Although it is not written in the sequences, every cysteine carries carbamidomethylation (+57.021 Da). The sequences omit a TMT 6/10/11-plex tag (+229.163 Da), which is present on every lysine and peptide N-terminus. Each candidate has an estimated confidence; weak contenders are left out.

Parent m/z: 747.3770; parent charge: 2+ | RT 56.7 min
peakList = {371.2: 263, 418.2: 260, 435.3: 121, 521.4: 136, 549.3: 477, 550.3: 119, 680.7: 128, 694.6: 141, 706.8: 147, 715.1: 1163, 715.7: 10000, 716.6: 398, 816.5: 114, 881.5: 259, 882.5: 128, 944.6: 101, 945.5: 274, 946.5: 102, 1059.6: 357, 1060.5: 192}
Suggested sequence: GMMPGIQDM(ox)LR (confidence 0.90)
Backbone bonds with an ion: 4 of 10; From protein: ferredoxin--NADP(+) reductase (PECAL_5P09640, A0A8J2ST07); Organism: Pelagomonas calceolata; Observed mass: 1492.739 Da; Order not fixed by the main ion series: G1-M3, P4-I6, M9-R11
Assigned peaks:
mz,ion
549.3,b3
945.5,y8
521.4,a3
435.3,y3
816.5,b6
946.5,y8 iso1
944.6,b7

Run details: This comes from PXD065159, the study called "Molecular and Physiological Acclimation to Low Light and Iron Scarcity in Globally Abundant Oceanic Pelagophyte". Organism(s): Pelagomonas calceolata. Cell pellets lysed, proteins reduced, alkylated, trypsin digested, C18 desalted, TMT10plex labelled with pooled reference channels, five sets fractionated by high-pH C18 and analysed on an LTQ Orbitrap Velos. Conditions of this sample: strain: CCMP1756; material: cells; medium: Aquil synthetic seawater; mixed conditions: iron replete, deplete and resupply at high and low light, day and night, plus pooled reference; fraction: 10. Enzymatic digestion was performed using trypsin. Instrument: LTQ Orbitrap Velos, CID. MS2 resolution: low (0.5 m/z tolerance).